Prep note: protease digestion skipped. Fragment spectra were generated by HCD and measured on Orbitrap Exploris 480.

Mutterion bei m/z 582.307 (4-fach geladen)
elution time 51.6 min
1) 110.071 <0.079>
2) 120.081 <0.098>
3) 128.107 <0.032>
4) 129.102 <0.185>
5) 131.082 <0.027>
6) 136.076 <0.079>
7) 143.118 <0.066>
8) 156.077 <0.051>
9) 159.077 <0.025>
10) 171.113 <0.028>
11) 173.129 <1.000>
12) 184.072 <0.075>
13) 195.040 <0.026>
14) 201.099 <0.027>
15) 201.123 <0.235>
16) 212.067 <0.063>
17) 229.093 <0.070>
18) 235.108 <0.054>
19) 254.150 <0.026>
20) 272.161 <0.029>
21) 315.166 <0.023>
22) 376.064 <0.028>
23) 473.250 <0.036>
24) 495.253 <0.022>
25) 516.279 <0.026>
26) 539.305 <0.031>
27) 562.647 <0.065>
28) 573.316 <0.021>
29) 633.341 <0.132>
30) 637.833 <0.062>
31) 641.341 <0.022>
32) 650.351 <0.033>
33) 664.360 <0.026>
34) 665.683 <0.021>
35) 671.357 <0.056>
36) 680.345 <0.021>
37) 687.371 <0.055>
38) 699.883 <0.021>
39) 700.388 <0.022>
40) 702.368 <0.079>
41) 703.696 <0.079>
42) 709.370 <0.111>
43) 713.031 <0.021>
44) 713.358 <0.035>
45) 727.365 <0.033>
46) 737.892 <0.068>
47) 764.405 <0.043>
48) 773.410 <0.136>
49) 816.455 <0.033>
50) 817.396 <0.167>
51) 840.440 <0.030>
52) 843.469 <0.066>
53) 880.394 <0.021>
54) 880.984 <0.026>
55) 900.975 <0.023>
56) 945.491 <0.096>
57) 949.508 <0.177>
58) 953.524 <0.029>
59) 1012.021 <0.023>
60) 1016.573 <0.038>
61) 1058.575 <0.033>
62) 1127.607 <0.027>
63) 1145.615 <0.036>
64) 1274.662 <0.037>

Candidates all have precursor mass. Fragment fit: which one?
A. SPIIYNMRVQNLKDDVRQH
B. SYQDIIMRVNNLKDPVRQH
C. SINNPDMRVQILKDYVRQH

Option: C; peptide: SINNPDMRVQILKDYVRQH. Count of matched b and y ions: 2 for A, 2 for B and 16 for C.

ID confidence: 0.99
Peak identities: {"110.071": "immonium H", "136.076": "immonium Y", "156.077": "y1", "173.129": "a2", "201.099": "internal NN-CO", "201.123": "b2", "229.093": "internal NN", "315.166": "b3", "473.250": "y7++", "539.305": "y4", "562.647": "y13+++", "633.341": "y15+++", "671.357": "y16+++", "702.368": "y5", "709.370": "y17+++", "817.396": "y6", "843.469": "y13++", "900.975": "y14++", "945.491": "y7", "949.508": "y15++", "1058.575": "y8"}